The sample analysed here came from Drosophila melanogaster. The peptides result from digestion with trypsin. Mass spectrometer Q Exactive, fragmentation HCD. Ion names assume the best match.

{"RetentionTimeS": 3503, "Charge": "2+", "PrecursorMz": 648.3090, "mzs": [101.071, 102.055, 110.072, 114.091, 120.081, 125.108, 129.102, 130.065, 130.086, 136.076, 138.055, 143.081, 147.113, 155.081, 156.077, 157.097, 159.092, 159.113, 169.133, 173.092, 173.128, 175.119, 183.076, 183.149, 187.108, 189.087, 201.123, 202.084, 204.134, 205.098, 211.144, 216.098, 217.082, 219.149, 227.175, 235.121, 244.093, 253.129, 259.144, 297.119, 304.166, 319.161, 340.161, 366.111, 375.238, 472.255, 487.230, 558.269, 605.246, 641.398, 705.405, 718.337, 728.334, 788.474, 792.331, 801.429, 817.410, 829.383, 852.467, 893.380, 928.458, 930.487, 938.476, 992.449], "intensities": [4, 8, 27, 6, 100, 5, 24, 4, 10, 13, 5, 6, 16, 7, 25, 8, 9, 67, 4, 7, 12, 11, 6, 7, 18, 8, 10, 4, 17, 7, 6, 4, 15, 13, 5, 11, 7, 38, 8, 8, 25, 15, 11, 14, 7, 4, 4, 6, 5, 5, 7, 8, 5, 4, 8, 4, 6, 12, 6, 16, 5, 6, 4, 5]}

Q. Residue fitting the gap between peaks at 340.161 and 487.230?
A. The peaks are 147.069 apart, matching phenylalanine (F) with residue mass 147.068.

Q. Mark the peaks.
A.
y1	156.08
y2	253.13
y3	340.16
y4	487.23
y5	558.27
y7	792.33
y8	893.38
y9	992.45
b2	157.10
b3	304.17
y2-H2O	235.12
y7-CH4SO	728.33
y8-CH4SO	829.38
y9-CH4SO	928.46
a2	129.10
imm(H)	110.07
imm(F)	120.08

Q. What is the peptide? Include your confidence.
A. VGFVTSM(+15.99)AFSPH
Est. probability: 99%

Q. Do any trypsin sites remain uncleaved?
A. There are none.